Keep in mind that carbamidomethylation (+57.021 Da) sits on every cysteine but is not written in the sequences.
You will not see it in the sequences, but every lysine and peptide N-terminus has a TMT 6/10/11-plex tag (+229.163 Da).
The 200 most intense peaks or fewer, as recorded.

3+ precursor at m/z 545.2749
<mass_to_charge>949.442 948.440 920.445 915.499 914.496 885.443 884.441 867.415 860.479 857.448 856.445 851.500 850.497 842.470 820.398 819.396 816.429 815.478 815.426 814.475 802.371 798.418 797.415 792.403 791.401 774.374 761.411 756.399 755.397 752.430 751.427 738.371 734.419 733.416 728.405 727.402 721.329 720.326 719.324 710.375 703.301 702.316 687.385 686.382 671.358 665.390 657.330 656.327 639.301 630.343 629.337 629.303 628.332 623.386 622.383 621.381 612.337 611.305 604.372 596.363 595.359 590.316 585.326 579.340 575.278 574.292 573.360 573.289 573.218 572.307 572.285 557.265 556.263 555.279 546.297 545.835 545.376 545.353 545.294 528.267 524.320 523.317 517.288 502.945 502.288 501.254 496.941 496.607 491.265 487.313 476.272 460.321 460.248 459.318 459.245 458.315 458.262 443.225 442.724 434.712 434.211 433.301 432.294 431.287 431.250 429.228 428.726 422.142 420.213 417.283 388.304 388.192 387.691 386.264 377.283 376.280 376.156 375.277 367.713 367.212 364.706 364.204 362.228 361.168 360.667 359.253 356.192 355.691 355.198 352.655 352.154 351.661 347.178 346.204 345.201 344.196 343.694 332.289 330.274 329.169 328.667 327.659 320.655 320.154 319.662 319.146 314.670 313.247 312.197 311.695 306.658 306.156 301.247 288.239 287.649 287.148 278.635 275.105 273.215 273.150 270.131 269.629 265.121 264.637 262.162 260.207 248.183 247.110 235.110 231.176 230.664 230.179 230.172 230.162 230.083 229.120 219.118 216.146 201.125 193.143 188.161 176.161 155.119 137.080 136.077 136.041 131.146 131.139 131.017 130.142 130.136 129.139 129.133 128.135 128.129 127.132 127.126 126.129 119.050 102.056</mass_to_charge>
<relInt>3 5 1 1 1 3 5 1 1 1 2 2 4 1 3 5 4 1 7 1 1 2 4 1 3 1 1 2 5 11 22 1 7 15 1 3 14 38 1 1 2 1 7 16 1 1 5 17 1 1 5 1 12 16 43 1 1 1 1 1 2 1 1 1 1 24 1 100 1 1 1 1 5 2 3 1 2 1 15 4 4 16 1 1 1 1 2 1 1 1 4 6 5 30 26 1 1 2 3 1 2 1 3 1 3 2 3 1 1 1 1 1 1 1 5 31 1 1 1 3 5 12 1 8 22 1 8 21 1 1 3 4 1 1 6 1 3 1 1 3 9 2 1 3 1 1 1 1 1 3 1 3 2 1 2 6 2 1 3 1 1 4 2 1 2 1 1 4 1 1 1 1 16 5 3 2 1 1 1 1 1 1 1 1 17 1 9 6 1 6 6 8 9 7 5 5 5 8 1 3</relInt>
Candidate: DNNM(+15.99)VEYM(+15.99)K
Confidence: 99%
Alternatives: -
PTMs: oxidation on M4 and oxidation on M8
Theoretical neutral mass: 1632.7893 Da
Error: +8.3 ppm
Intensity explained: 68%
Bond coverage: 8 of 8
Protein: IMP dehydrogenase (Dhaf_3214, B8G1I1)
Residues: 495-503
Protein's organism: Desulfitobacterium hafniense
Measured neutral mass: 1632.803 Da
Ions assigned: b3 (573.29) | y3-64 (622.38) | b4 (720.33) | y1 (376.28) | y2-64 (459.32) | b2 (459.25) | b3 13C (574.29) | y4-64 (751.43) | Imm-Y (136.08) | b4-64 (656.33) | tag ion (230.17) | y3-64 13C (623.39) | y3 (686.38) | y2 (523.32) | b4 13C (721.33) | y4-64 13C (752.43) | tag reporter (129.13) | tag reporter (131.15) | tag reporter (129.14) | tag reporter (126.13) | tag reporter (128.14) | y3 13C (687.39) | y4 (815.43) | b1 (345.20) | tag reporter (130.14) | y2-64 13C (460.32) | tag reporter (130.14) | tag reporter (131.14) | tag reporter (127.13) | b4-64 13C (657.33) | tag reporter (128.13) | b5 (819.40) | y1 13C (377.28) | y2-64^2 (230.16) | b6-64 (884.44) | tag reporter (127.13) | b5-64 (755.40) | b6 (948.44) | b3-17 (556.26) | b2 13C (460.25) | y4 13C (816.43) | y2 13C (524.32) | y4-18 (797.42) | y5-64 (850.50) | a5 (791.40) | a2 (431.25) | b6-64 13C (885.44) | b6 13C (949.44) | b5 13C (820.40) | Imm-E (102.06) | y3-64^2 (311.70) | y3^2 (343.69) | y5-64 13C (851.50) | y4-18 13C (798.42) | b5-64 13C (756.40) | int VE (229.12) | y2^2 (262.16) | b4-17 (703.30) | b3-18 (555.28) | a5 13C (792.40) | Imm-Y 13C (137.08) | int VE-28 (201.13) | y3-64^2 13C (312.20) | y2-64^2 13C (230.66) | tag ion 13C (231.18) | y3^2 13C (344.20) | y5 (914.50) | a6 (920.45) | b3-17 13C (557.27) | y5 13C (915.50) | b4-18 (702.32) | y1-17 (359.25) | b5-17 (802.37) | b1 13C (346.20) | int M(+15.99)VE (376.16)

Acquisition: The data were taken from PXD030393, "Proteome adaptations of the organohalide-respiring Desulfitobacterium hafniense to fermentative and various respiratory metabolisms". Organism: Desulfitobacterium hafniense DCB-2. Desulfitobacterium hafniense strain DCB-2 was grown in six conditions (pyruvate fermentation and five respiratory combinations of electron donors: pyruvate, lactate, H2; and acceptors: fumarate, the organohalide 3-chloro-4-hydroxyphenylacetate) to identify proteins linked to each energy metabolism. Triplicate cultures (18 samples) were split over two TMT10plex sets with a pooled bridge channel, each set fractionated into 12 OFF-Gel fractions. Sample conditions: strain: DCB-2; material: cells; extract: OFF-Gel peptide fraction; fraction: 01. The peptides result from digestion with trypsin. Instrument: Orbitrap Fusion Lumos; fragmentation: HCD.